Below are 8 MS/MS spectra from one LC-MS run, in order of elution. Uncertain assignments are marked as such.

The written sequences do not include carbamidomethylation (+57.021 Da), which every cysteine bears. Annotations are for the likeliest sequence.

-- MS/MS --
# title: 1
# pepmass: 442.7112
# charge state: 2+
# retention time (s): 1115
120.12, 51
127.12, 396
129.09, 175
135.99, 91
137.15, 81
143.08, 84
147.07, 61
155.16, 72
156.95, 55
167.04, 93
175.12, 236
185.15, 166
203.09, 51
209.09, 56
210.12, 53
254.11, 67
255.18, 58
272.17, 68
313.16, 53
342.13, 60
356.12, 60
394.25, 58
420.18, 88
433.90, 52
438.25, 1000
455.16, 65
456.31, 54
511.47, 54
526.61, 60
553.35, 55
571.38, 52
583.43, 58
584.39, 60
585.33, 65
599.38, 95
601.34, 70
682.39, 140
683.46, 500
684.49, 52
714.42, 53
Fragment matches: 438.25 -> y4 | 553.35 -> y5 +D | 682.39 -> y6 +E | 203.09 -> b2 +AM | 601.34 -> b6 | 167.04 -> y1-18 | 175.12 -> a2 | 185.15 -> y1 or b2-18
Peptide: AMEDPGVR[+10.0083] [0.99]
Molecular formula: C29[13C]6H59N7[15N]4O13S

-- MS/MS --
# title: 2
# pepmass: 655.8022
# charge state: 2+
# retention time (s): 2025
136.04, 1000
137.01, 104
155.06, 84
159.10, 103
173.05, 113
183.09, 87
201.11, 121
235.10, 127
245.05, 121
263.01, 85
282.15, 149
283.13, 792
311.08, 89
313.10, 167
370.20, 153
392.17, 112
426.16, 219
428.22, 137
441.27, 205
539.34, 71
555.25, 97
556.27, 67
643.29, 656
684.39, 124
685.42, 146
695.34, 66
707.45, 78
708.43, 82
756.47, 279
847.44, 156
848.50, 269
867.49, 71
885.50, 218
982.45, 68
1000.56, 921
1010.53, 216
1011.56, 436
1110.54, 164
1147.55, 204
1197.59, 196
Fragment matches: 155.06 -> y1 +K[+8.0142] | 428.22 -> y4 +DTG | 643.29 -> y6 +SQ | 756.47 -> y7 +I | 885.50 -> y8 +E | 1000.56 -> y9 +D | 1147.55 -> y10 +F | 311.08 -> b2 +YF | 426.16 -> b3 +D | 555.25 -> b4 +E | 539.34 -> y5-17 | 867.49 -> y8-18 | 982.45 -> y9-18 | 283.13 -> a2 | 313.10 -> y3 or y6-18^2+
Peptide: YFDEISQDTGK[+8.0142] [0.99]
Molecular formula: C51[13C]6H83N11[15N]2O22

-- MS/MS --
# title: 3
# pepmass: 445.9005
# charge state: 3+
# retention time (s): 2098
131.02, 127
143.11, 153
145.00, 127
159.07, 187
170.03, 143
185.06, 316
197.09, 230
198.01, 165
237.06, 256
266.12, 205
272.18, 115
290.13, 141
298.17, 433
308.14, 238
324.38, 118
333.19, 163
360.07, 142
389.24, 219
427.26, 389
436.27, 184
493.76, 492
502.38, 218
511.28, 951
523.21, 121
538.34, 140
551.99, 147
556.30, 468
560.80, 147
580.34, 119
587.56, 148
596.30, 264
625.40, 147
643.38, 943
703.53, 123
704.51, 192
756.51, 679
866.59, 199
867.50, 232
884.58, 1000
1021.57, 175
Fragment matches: 185.06 -> y1 +R[+10.0083] | 298.17 -> y2 +L | 427.26 -> y3 +E | 556.30 -> y4 +E | 643.38 -> y5 +S | 756.51 -> y6 +L | 884.58 -> y7 +Q | 1021.57 -> y8 +H | 511.28 -> y8^2+ | 560.80 -> y9^2+ +V | 596.30 -> y10^2+ +A | 145.00 -> b2 +GS | 580.34 -> b6 | 538.34 -> y4-18 | 625.40 -> y5-18 | 867.50 -> y7-17 | 502.38 -> y8-18^2+ | 551.99 -> y9-18^2+ | 587.56 -> y10-18^2+
Peptide: GSAVHQLSEELR[+10.0083] [0.99]
Molecular formula: C49[13C]6H92N14[15N]4O20

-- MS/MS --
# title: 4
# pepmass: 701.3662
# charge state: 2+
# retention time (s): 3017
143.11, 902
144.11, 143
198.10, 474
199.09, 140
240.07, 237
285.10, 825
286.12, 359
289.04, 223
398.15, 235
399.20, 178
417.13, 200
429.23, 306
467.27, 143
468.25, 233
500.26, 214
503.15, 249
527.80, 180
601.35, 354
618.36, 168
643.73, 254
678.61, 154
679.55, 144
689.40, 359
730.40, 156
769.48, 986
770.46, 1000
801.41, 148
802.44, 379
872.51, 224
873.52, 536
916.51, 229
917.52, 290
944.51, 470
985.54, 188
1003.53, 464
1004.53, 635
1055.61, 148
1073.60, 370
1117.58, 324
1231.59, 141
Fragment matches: 730.40 -> y6 | 801.41 -> y7 +A | 872.51 -> y8 +A | 985.54 -> y9 +L | 289.04 -> b2 +CQ | 417.13 -> b3 +Q | 601.35 -> b5 +LA
Peptide: CQQLAAYGILEK[+8.0142] [0.75]; else anything else [0.25]

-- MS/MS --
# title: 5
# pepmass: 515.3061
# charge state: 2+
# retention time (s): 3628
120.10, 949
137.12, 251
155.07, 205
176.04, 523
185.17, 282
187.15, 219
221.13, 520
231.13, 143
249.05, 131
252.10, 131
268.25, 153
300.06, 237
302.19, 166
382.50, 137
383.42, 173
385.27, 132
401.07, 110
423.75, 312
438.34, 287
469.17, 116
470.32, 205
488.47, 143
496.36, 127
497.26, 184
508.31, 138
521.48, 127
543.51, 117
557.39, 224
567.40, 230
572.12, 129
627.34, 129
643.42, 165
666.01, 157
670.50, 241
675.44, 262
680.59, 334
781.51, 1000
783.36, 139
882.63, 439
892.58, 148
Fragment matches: 155.07 -> y1 +K[+8.0142] | 268.25 -> y2 +L | 438.34 -> y4 +GL | 567.40 -> y5 +E | 680.59 -> y6 +L | 781.51 -> y7 +T | 882.63 -> y8 +T | 249.05 -> b2 +FT | 137.12 -> y1-18 | 231.13 -> b2-18 | 221.13 -> a2
Peptide: FTTLEGLLK[+8.0142] [0.99]
Molecular formula: C42[13C]6H80N8[15N]2O14

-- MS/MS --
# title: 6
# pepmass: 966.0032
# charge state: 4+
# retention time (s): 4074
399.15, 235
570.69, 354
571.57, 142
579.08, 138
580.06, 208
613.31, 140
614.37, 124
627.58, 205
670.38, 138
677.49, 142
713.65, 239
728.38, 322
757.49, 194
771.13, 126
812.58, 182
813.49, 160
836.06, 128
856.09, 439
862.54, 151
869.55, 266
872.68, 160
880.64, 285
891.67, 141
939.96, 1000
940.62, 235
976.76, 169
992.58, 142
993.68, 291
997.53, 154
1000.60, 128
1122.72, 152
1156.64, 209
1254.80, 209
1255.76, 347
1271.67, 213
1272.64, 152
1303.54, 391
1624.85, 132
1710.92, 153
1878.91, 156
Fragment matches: 757.49 -> y7 | 872.68 -> y8 +D | 1122.72 -> y10 +HL | 1710.92 -> y16 | 856.09 -> y16^2+ | 891.67 -> y17^2+ +A | 1878.91 -> y18 +P | 939.96 -> y18^2+ | 1303.54 -> y25^2+ | 869.55 -> y25^3+ | 880.64 -> b9 | 993.68 -> b10 +I | 1156.64 -> b11 +Y | 579.08 -> b11^2+ | 1255.76 -> b12 +V | 862.54 -> b9-18 | 997.53 -> y19^2+ or b29^3+
Peptide: K[+8.0142]GSITSVQAIYVPADDLTDPAPATTFAHLDATTVLSR[+10.0083] [0.90]
Molecular formula: C158[13C]12H272N38[15N]6O57

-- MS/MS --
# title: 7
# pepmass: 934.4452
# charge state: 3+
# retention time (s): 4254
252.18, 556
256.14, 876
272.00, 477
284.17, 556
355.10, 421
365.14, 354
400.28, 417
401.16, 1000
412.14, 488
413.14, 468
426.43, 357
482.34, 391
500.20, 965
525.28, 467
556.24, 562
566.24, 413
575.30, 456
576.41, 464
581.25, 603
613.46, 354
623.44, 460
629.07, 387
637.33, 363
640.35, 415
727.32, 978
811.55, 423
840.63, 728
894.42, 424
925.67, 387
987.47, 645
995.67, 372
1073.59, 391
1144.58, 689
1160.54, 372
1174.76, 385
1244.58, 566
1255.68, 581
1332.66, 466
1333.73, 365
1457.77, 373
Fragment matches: 252.18 -> y2 +PK[+8.0142] | 412.14 -> y3 +C | 525.28 -> y4 +I | 640.35 -> y5 +D | 727.32 -> y6 +S | 987.47 -> y8 +FI | 1244.58 -> y10 +EQ | 1457.77 -> y13 +GGV | 556.24 -> b5 | 1160.54 -> b10 | 637.33 -> b11^2+ +L
Peptide: AIHYALNCCGLAGGVEQFISDICPK[+8.0142] [0.99]
Molecular formula: C115[13C]6H189N31[15N]2O37S3

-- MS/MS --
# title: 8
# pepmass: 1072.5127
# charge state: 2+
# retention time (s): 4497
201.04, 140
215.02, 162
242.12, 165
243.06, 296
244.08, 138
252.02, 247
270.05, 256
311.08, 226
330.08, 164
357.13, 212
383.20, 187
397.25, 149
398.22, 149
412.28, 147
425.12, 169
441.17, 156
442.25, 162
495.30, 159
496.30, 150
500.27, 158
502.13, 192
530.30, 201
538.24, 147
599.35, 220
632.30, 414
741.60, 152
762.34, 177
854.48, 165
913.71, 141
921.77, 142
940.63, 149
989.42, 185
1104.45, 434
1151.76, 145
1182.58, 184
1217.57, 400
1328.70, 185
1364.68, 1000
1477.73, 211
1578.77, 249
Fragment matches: 632.30 -> y5 | 989.42 -> y8 +EID | 1104.45 -> y9 +D | 1217.57 -> y10 +I | 1364.68 -> y11 +F | 1477.73 -> y12 +I | 1578.77 -> y13 +T | 311.08 -> b2 +FY | 398.22 -> b3 +S | 495.30 -> b4 +P | 762.34 -> b7-18 | 538.24 -> a5
Peptide: FYSPATIFIDEIDSICSR[+10.0083] [0.99]
Molecular formula: C90[13C]6H144N18[15N]4O31S

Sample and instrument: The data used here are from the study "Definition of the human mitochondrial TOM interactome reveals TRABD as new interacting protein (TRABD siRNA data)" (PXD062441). Species of origin: Homo sapiens. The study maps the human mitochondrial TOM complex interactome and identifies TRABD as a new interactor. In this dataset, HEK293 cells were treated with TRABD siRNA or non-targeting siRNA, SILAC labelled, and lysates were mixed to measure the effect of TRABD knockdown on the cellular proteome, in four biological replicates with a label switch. Sample conditions: strain: HEK293 Flp-In T-REx; material: whole cell lysate; medium: SILAC DMEM high glucose with 10% dialyzed FBS; time: 72 h after siRNA transfection; silac mix: TRABD siRNA versus non-targeting siRNA. Enzyme: trypsin. Acquired on Orbitrap Ascend with HCD. Expect fragment mass errors of up to 0.5 m/z.